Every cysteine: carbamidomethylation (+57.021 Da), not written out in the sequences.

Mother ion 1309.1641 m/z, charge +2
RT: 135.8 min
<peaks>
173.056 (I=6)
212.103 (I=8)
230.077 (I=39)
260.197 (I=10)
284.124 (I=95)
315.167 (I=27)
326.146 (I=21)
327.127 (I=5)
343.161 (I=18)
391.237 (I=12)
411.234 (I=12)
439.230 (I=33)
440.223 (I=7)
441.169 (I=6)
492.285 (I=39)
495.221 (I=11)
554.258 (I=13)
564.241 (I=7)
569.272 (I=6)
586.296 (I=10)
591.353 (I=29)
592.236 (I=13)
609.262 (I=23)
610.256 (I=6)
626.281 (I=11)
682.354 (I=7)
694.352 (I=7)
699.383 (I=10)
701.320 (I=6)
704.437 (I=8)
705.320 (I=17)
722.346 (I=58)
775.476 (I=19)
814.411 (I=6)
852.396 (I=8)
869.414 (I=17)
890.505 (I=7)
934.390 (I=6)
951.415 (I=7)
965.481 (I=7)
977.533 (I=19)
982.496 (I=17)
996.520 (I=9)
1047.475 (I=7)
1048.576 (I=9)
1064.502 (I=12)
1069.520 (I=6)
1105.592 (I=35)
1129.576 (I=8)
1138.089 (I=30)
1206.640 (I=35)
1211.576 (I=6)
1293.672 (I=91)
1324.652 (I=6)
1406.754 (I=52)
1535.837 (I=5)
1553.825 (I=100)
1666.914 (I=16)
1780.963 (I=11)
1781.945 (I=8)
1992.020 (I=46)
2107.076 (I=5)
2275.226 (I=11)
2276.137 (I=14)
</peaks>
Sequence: DGGIPADPNNIFLSTGASDAIVTMLK (99%)
PTMs: none
Formula: C114H185N29O39S
Mass error: +1.2 ppm
Backbone bonds with an ion: 21 of 25
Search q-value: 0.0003
Protein: Alanine aminotransferase 1 (Gpt, P25409)
Neutral mass: 2616.314 Da
Order not fixed by the main ion series: D1-G2, P5-A6, P8-N9, L25-K26
Fragment ions: {"260.197": "y2 +LK", "391.237": "y3 +M", "492.285": "y4 +T", "591.353": "y5 +V", "704.437": "y6 +I", "775.476": "y7 +A", "890.505": "y8 +D", "977.533": "y9 +S", "1048.576": "y10 +A", "1105.592": "y11 +G", "1206.640": "y12 +T", "1293.672": "y13 +S", "1406.754": "y14 +L", "1553.825": "y15 +F", "1666.914": "y16 +I", "1780.963": "y17 +N", "996.520": "y19++ +PN", "2107.076": "y20 +D", "1138.089": "y22++ +PA", "173.056": "b2 +DG", "230.077": "b3 +G", "343.161": "b4 +I", "626.281": "b7 +PAD", "951.415": "b10 +PNN", "1064.502": "b11 +I", "1211.576": "b12 +F", "1324.652": "b13 +L", "1129.576": "y22-NH3++", "705.320": "b8-H2O", "934.390": "b10-NH3", "1047.475": "b11-NH3", "315.167": "a4", "212.103": "int(PN)", "284.124": "int(PAD)", "326.146": "int(PNN)", "439.230": "int(PNNI)", "495.221": "int(PADPN)", "586.296": "int(PNNIF)", "609.262": "int(PADPNN)", "699.383": "int(PNNIFL)"}

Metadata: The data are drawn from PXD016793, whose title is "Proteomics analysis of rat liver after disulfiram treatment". The sample derives from Rattus norvegicus. Experimental condition: strain: Sprague-Dawley; material: liver; treatment: none (standard diet alone); dose: 0 mg/kg body weight; medium: standard diet; time: 12 weeks. Protease used: trypsin. Which instrument and fragmentation? Q Exactive and HCD.